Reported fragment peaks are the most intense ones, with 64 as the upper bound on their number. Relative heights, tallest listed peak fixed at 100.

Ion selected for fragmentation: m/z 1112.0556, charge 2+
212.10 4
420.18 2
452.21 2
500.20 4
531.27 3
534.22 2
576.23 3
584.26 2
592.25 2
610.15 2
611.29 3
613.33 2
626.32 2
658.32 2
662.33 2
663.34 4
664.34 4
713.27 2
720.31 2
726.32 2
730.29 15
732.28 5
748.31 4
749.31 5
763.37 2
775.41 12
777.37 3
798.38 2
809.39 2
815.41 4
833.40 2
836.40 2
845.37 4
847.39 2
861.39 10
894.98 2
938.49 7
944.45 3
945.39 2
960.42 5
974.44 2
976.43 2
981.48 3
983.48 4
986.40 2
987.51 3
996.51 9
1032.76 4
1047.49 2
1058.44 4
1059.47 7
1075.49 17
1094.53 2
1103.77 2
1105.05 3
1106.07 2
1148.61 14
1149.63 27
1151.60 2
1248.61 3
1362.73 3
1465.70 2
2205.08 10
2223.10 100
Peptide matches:
1. TMWNSQIDVPLYIGSEEIK, high, 90%
Chemical formula: C100H155N23O32S; Calculated mass: 2222.0929 Da; Mass error: +1.7 ppm; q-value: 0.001; Protein: L-glutamate gamma-semialdehyde dehydrogenase (SAMN05444388_101152, A0A1M5FX64); Location: 35-53; Protein's organism: Flavobacterium johnsoniae
Peaks accounted for: 662.33: y6+; 720.31: a6+; 730.29: b6-H2O+; 748.31: b6+; 775.41: y7+; 833.40: a7+; 861.39: b7+; 938.49: y8+; 976.43: b8+; 987.51: y17-NH3++; 1058.44: b9-NH3+; 1075.49: b9+; 1148.61: y10+; 1362.73: y12+; 2223.10: p+

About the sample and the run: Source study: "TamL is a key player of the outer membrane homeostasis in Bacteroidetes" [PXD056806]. Sampled organism(s): Flavobacterium johnsoniae. Conditions of this sample: medium: CYE medium. Protease for the digest: trypsin. MS instrument: timsTOF Pro.